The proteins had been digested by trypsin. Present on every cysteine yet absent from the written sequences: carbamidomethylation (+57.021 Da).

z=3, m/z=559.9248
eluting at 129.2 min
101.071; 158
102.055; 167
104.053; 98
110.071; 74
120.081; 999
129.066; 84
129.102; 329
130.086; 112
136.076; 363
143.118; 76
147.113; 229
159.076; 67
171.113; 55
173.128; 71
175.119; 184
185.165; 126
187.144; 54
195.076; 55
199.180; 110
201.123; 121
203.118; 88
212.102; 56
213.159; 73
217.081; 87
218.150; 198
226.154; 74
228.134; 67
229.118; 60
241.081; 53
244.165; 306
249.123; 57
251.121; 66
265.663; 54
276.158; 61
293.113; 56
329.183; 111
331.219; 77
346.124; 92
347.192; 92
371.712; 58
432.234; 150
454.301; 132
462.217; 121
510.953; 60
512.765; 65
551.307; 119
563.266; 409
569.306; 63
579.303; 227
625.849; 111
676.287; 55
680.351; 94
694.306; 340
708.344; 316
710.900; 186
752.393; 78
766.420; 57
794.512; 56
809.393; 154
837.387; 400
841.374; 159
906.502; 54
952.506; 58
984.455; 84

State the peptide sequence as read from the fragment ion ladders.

The precursor ion (m/z 559.9248, charge 3+) has a neutral mass of 1676.753 Da.

Starting from water plus a proton (19.018), the y series reads from the C-terminus:
y1 147.113: +128.095 = K
y2 218.150: +71.037 = A
y3 347.192: +129.042 = E
y4 462.217: +115.025 = D
y5 563.266: +101.049 = T
y6 694.306: +131.040 = M
y7 841.374: +147.068 = F
Remaining mass between the last y ion and MH+: 836.39 = residues left unassigned

b ladder from the N-terminus, baseline proton = 1.007:
b ion 432.234: +431.227 = residues left unassigned
b ion 579.303: +147.069 = F
b ion 708.344: +129.041 = E
b ion 837.387: +129.043 = E
b ion 984.455: +147.068 = F

Sequence with mass gaps: [431.227 Da]FEEFMTDEAK.

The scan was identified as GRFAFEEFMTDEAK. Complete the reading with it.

431.227: GRFA, 431.228 by calculation
Whole peptide: calculated 1676.750 Da, measured 1676.753.

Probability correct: 99%
What each peak is:
y1 147.113
y2 218.150
y3 347.192
y4 462.217
y5 563.266
y6 694.306
y7 841.374
b4 432.234
b5 579.303
b6 708.344
b7 837.387
b8 984.455
y1-H2O 129.102
y1-NH3 130.086
y2-NH3 201.123
y3-H2O 329.183
a5 551.307
a6 680.351
a7 809.393
internal TD 217.081
internal TDE 346.124
immonium E 102.055
immonium M 104.053
immonium F 120.081